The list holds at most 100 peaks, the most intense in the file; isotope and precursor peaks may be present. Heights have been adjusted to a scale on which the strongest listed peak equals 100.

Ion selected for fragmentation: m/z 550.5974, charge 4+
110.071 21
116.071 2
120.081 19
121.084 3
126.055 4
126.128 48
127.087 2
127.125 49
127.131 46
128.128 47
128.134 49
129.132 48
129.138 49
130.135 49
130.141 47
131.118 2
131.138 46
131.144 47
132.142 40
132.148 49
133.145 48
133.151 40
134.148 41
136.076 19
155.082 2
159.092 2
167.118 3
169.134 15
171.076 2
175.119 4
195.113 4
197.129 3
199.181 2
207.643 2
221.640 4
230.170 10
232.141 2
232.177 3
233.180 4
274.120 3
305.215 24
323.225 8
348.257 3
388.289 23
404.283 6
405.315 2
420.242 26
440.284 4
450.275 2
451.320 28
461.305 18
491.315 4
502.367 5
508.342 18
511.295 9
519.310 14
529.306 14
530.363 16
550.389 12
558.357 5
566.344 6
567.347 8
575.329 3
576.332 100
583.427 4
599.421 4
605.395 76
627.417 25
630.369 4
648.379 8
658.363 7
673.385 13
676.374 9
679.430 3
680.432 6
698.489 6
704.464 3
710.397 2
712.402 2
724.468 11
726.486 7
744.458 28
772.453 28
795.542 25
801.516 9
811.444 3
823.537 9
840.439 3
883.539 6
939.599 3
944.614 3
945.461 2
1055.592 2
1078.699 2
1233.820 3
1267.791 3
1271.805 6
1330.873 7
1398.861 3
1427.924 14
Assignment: (tmtpro)-DVGPVPPK(tmtpro)PVPGK(tmtpro)
How sure: firm, 99%
Modifications: a TMTpro tag on the N-terminus, a TMTpro tag on K8 and a TMTpro tag on K13
Theoretical neutral mass: 2198.3609 Da
Explained intensity: 78%
Neutral mass: 2198.360 Da
Residues whose order the peaks leave open: none
Marked peaks:
451.320: y1
508.342: y2
605.395: y3
704.464: y4
801.516: y5
1233.820: y6
1330.873: y7
1427.924: y8
420.242: b1
519.310: b2
576.332: b3
673.385: b4
772.453: b5
1398.861: b8
491.315: a2
744.458: a5
127.087: internal GP-CO
155.082: internal GP
167.118: internal PP-CO
169.134: internal PV-CO
195.113: internal PP
197.129: internal PV
502.367: internal PK(tmtpro)-CO
530.363: internal PK(tmtpro)
627.417: internal PPK(tmtpro)
724.468: internal PPK(tmtpro)P
726.486: internal VPPK(tmtpro)
823.537: internal PVPPK(tmtpro)
305.215: cleaved tag
126.128: tag reporter
127.125: tag reporter
127.131: tag reporter
128.128: tag reporter
128.134: tag reporter
129.132: tag reporter
129.138: tag reporter
130.135: tag reporter
130.141: tag reporter
131.138: tag reporter
131.144: tag reporter
132.142: tag reporter
132.148: tag reporter
133.145: tag reporter
133.151: tag reporter
134.148: tag reporter

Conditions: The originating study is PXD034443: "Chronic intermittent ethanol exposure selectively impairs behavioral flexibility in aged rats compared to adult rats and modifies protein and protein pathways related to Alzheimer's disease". Species sampled: Rattus norvegicus. The protease used was trypsin. Source instrument: Q Exactive HF.